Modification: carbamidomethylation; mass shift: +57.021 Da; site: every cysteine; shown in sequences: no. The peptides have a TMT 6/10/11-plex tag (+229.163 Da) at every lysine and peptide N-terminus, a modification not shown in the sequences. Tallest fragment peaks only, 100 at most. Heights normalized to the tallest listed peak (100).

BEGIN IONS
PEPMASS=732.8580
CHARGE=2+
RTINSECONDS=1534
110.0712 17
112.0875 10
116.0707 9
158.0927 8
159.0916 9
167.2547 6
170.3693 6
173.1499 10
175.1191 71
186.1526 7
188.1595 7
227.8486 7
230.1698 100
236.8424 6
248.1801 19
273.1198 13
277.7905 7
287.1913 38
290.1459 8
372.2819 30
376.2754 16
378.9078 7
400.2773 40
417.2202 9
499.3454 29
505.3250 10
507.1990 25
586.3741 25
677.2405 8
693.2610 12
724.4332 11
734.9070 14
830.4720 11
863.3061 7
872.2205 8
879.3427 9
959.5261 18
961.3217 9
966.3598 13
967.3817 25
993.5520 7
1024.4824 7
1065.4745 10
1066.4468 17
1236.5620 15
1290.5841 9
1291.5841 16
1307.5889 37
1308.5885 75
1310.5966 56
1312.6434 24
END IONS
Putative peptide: GIVSWGEGCDR, 0.99
Calculated mass: 1463.7030 Da
Mass error: -1.1 ppm
Cleavages seen: 8 of 10
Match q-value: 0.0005
Neutral mass: 1463.701 Da
Residues whose order the peaks leave open: G6-E7, G8-C9
Fragment ions: {"112.0875": "imm. R-NH3", "158.0927": "y(1)-NH3", "159.0916": "imm. W", "175.1191": "y(1)", "230.1698": "intact tag", "273.1198": "y(2)-NH3", "287.1913": "b(1)", "290.1459": "y(2)", "372.2819": "a(2)", "400.2773": "b(2)", "499.3454": "b(3)", "507.1990": "y(4)", "586.3741": "b(4)", "693.2610": "y(6)", "879.3427": "y(7)", "1290.5841": "b(10)"}

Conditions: This sample is of Homo sapiens origin. The sample: material: vitreous humor. Enzyme used for proteolysis: trypsin. MS2 spectra: HCD, acquired on Orbitrap Exploris 480.